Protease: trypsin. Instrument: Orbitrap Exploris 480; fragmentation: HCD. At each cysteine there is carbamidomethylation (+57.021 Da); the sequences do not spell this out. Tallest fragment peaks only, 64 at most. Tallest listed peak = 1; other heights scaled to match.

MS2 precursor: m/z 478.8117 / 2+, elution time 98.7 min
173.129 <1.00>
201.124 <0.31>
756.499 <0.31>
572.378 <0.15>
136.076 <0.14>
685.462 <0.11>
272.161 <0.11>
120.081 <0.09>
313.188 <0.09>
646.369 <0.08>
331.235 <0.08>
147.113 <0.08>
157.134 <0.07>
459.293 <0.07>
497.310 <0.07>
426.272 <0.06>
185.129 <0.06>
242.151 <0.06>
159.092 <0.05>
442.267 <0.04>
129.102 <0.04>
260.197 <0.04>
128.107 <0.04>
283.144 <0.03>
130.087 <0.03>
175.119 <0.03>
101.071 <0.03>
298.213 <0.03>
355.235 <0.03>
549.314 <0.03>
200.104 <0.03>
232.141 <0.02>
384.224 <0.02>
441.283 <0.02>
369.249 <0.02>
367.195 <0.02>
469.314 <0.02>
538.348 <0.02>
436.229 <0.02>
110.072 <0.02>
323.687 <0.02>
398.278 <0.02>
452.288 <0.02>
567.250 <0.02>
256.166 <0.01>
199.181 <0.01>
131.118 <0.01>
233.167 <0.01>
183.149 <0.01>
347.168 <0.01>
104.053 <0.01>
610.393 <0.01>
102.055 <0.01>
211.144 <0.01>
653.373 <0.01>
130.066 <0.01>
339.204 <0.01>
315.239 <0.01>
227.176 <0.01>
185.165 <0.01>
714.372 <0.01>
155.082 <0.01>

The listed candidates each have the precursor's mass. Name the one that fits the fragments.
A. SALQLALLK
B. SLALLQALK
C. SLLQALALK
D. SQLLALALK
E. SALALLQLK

SLALLQALK, listed as B. Matching b and y ions: 4 for A, 9 for B, 6 for C, 4 for D and 4 for E.

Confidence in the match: near certain
Interpreted peaks: 147.113 y1 | 260.197 y2 | 331.235 y3 | 459.293 y4 | 572.378 y5 | 685.462 y6 | 756.499 y7 | 201.124 b2 | 272.161 b3 | 129.102 y1-H2O | 130.087 y1-NH3 | 441.283 y4-H2O | 442.267 y4-NH3 | 173.129 a2 | 157.134 int LA-CO | 185.129 int LA | 199.181 int LL-CO | 200.104 int QA | 227.176 int LL | 242.151 int LQ | 298.213 int LAL | 313.188 int LQA | 355.235 int LLQ | 426.272 int ALLQ | 101.071 Q immonium